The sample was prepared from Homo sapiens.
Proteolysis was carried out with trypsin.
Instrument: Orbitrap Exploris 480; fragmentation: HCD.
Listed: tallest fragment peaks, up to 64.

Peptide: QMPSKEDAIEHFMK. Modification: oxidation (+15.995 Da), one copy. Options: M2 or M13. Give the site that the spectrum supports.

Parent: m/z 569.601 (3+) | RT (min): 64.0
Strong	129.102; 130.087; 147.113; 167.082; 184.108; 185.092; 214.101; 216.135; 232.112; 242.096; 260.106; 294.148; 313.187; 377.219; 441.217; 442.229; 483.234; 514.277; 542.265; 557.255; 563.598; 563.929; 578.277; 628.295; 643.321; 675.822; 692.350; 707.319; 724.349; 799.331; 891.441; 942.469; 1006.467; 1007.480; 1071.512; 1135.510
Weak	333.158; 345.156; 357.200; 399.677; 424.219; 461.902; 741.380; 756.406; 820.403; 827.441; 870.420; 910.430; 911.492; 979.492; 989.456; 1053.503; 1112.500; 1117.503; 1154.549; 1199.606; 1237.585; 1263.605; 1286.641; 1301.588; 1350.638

The observation of y4 at 578.277, y5 at 707.319 and y12^2+ at 724.349 is consistent with M13 and inconsistent with M2. Result: site M13, QMPSKEDAIEHFM(ox)K.

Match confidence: secure, 99%
Fragment ions:
- y1, 147.11
- y2, 294.15
- y3, 441.22
- y4, 578.28
- y5, 707.32
- y6, 820.40
- y7, 891.44
- y8, 1006.47
- y9, 1135.51
- y10, 1263.61
- y11, 1350.64
- y11^2+, 675.82
- y12^2+, 724.35
- y12^3+, 483.23
- b2, 260.11
- y1-H2O, 129.10
- y1-NH3, 130.09
- y3-CH4SO, 377.22
- y4-CH4SO, 514.28
- y5-CH4SO, 643.32
- y5-H2O^2+, 345.16
- y6-CH4SO, 756.41
- y7-CH4SO, 827.44
- y8-CH4SO, 942.47
- y9-CH4SO, 1071.51
- y9-H2O, 1117.50
- y10-CH4SO, 1199.61
- y11-CH4SO, 1286.64
- y12-CH4SO^2+, 692.35
- b2-H2O, 242.10
- b7-NH3, 799.33
- b7-H2O^2+, 399.68
- b10-NH3, 1112.50
- a2, 232.11
- precursor-H2O^3+, 563.60
- precursor-NH3^3+, 563.93
- int(PSK), 313.19
- int(PSKE), 442.23
- int(PSKED), 557.26
- int(PSKEDA), 628.30